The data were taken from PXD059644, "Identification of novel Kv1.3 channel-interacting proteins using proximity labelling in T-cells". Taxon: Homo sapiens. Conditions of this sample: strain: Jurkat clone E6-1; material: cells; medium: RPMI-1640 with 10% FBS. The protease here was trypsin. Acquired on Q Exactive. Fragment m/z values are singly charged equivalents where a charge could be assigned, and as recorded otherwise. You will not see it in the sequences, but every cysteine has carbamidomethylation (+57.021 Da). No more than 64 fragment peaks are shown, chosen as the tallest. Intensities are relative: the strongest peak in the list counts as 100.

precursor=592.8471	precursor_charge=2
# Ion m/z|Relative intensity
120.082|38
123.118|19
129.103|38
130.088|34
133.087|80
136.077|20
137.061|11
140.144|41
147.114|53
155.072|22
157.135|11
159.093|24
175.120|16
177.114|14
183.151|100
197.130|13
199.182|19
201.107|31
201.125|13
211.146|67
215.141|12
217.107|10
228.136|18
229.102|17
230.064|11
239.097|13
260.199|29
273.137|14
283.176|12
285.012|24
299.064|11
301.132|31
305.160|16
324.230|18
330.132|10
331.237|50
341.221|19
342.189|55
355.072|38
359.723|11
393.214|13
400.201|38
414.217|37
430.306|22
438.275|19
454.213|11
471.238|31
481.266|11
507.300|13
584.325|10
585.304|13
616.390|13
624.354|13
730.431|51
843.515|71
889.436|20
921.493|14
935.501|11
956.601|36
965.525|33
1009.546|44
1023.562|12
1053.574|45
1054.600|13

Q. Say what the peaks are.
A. y1 147.114, y2 260.199, y3 331.237, y4 430.306, y5 616.390, y6 730.431, y7 843.515, y8 956.601, b2 229.102, b3 342.189, y1-H2O 129.103, y1-NH3 130.088, a2 201.107, PLL internal 324.230, LLN internal 341.221, NWV internal 400.201, LNW internal 414.217, PLLN internal 438.275, NWVA internal 471.238, PLLNW internal 624.354, immonium W 159.093

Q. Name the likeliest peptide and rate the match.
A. {"MPLLNWVALK": "99%"}

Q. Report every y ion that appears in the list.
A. y1, y2, y3, y4, y5, y6, y7 and y8.